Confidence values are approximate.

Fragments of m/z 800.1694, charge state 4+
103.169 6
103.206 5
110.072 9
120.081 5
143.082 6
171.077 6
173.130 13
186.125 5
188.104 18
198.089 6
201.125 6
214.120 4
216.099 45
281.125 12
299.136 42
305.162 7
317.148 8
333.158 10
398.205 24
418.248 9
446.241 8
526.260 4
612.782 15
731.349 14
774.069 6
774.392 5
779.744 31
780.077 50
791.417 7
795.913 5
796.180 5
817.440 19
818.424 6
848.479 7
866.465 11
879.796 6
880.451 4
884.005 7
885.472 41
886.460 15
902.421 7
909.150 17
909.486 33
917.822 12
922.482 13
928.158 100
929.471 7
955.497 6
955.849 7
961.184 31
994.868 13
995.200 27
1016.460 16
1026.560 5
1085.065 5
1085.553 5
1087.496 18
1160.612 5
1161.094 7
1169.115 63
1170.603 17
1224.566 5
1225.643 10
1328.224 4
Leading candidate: NTTVGAGFLPAHLRPIAGSLHANGNPWSGER 0.90
Modified residues: none; Calculated monoisotopic mass: 3196.6279 Da; Explained intensity: 77%; Observed mass: 3196.648 Da; Order not fixed by the main ion series: N1-T2, P10-A11, H12-L20, G24-N25, P26-R31
Fragment ions:
y27+++	928.158
y22++	1169.115
y22+++ 13C	780.077
b2+	216.099
b3-H2O+	299.136
y25+++	885.472
y26+++ 13C	909.486
y28+++	961.184
y22+++	779.744
y29+++ 13C	995.200
b4-H2O+	398.205
y23+++	817.440
y10+	1087.496
a2+	188.104
y26+++	909.150
y9+	1016.460
y11++	612.782
y6+	731.349
int(TV-CO)	173.130
y29+++	994.868
y24+++	866.465
y23++	1225.643
int(GAGF)	333.158
immonium H	110.072
b3+	317.148
y8+	902.421
b2-H2O+	198.089
int(TV)	201.125
y22-NH3++	1160.612
y11+	1224.566
y20++	1085.065
immonium F	120.081
prec-NH3++++	795.913
b6-H2O+	526.260

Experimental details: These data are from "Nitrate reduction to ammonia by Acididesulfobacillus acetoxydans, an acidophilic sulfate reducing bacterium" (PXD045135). Organism of origin: Acididesulfobacillus acetoxydans. Recorded for this sample: strain: DSM 29876; material: cells; medium: anoxic basal medium with glycerol and yeast extract; time: mid-exponential phase; treatment: sulfate as electron acceptor (20 mM sulfate). Proteins were subjected to digestion with trypsin. The instrument in this experiment was Orbitrap Exploris 480; ions were fragmented by HCD.